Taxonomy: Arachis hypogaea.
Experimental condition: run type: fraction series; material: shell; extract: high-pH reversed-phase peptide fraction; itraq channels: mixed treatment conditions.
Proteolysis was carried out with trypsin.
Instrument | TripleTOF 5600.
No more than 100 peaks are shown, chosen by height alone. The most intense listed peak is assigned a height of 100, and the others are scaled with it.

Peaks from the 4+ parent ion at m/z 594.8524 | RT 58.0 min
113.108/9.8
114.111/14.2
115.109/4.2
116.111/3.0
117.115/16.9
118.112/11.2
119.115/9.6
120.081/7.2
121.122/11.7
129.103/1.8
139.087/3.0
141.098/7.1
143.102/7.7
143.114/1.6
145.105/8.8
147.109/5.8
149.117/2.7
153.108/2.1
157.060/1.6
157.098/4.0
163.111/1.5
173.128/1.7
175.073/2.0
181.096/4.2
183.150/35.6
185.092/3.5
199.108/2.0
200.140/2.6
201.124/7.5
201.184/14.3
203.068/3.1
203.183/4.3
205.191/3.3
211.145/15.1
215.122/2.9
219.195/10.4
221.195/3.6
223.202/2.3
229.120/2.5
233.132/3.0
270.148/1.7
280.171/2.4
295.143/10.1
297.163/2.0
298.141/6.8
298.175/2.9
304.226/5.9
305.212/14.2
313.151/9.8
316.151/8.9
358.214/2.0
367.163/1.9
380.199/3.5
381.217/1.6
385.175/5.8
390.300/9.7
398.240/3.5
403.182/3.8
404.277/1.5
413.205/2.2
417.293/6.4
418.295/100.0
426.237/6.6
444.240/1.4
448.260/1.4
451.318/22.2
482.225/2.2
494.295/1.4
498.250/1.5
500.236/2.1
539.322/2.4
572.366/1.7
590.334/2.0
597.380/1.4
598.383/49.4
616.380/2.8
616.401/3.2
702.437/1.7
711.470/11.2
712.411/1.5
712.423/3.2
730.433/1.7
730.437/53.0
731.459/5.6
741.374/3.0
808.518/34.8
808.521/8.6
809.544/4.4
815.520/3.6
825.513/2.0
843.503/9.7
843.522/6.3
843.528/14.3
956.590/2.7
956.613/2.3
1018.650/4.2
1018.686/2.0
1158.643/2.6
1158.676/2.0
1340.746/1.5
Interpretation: [+304.2054]-LPTNILSDLSPIPLFK[+304.2054]
P(correct): 99%
Modifications: an iTRAQ 8-plex tag on the N-terminus and an iTRAQ 8-plex tag on K16; Monoisotopic mass: 2375.4289 Da; Mass error: -20.4 ppm; Share of listed intensity explained: 66%
Annotation:
tag reporter: 113.108
tag reporter: 114.111
tag reporter: 115.109
tag reporter: 116.111
tag reporter: 117.115
tag reporter: 118.112
tag reporter: 119.115
tag reporter: 121.122
int(SP-CO): 157.098
int(LS-CO): 173.128
int(SD-CO): 175.073
int(PT-H2O): 181.096
int(PI-CO): 183.150
int(SP): 185.092
int(PT): 199.108
int(LS): 201.124
int(SD): 203.068
int(PI): 211.145
int(LSD-H2O): 298.141
int(LSP): 298.175
cleaved tag: 305.212
int(PTN): 313.151
int(LSD): 316.151
int(PLF): 358.214
a1: 390.300
int(SDLS): 403.182
int(DLSP): 413.205
b1: 418.295
int(PTNI): 426.237
y1: 451.318
int(PTNIL): 539.322
y2: 598.383
b3: 616.401
y3: 711.470
b4-H2O: 712.423
b4: 730.437
y4: 808.521
b5-H2O: 825.513
b5: 843.522
b6: 956.613
y6: 1018.650
b8: 1158.676